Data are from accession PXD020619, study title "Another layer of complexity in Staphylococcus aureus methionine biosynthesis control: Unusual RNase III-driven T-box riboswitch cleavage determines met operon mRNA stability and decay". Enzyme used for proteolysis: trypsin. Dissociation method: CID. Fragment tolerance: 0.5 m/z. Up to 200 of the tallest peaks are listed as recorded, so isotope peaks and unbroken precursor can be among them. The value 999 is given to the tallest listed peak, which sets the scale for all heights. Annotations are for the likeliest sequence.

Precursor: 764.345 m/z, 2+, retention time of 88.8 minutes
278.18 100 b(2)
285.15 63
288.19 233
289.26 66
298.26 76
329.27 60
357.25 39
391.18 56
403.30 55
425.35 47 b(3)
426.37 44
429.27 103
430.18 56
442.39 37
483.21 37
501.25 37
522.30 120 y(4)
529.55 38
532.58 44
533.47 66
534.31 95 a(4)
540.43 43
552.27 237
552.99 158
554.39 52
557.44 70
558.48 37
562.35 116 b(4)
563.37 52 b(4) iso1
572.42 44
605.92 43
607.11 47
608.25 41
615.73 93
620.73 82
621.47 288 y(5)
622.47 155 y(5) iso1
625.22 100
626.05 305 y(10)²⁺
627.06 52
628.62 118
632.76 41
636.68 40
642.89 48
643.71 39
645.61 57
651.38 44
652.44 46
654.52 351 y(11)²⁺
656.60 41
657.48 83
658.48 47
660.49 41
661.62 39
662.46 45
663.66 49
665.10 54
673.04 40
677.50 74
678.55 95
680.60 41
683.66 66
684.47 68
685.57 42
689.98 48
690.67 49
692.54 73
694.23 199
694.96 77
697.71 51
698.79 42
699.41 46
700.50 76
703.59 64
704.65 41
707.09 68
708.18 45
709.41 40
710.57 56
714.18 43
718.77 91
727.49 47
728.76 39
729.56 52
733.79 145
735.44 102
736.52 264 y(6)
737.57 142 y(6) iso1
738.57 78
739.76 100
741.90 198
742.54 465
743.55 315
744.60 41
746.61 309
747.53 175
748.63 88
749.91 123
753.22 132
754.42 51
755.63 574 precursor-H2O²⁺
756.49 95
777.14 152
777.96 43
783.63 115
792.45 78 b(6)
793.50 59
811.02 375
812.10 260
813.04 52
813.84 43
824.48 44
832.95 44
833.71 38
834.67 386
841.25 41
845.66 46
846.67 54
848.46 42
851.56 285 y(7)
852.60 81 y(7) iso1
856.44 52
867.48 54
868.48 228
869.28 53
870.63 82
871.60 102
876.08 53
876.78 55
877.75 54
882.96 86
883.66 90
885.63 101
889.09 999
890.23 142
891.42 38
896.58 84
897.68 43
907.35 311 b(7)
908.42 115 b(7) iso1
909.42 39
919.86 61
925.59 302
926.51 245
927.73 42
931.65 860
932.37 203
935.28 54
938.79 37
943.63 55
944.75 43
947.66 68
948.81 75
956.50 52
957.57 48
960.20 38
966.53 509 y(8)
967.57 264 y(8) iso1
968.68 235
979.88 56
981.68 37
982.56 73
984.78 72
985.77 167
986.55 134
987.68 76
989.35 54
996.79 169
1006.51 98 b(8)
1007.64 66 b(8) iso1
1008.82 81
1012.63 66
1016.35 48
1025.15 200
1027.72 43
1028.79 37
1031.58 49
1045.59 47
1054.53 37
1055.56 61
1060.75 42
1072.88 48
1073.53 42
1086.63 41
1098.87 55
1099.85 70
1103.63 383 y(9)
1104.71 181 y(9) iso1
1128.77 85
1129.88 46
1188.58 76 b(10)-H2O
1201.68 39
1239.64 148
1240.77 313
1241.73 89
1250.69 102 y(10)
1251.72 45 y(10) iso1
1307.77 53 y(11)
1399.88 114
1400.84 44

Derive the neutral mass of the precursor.
The calculation (m/z − 1.00728) × 2 returns 1526.675 Da.

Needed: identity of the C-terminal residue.
R, that is, arginine.

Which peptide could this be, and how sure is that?
(cam)-YGFHDDDVSIFR, probability 0.85

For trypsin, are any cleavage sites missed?
No, none.

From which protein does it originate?
Iron-sulfur cluster assembly SufBD family protein SAV0846 (SAV0846, Q99VF9), residues 13 to 24.

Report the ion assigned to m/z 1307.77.
The peak at m/z 1307.77 comes from y(11), that is, the last 11 residues (GFHDDDVSIFR), charge 1+.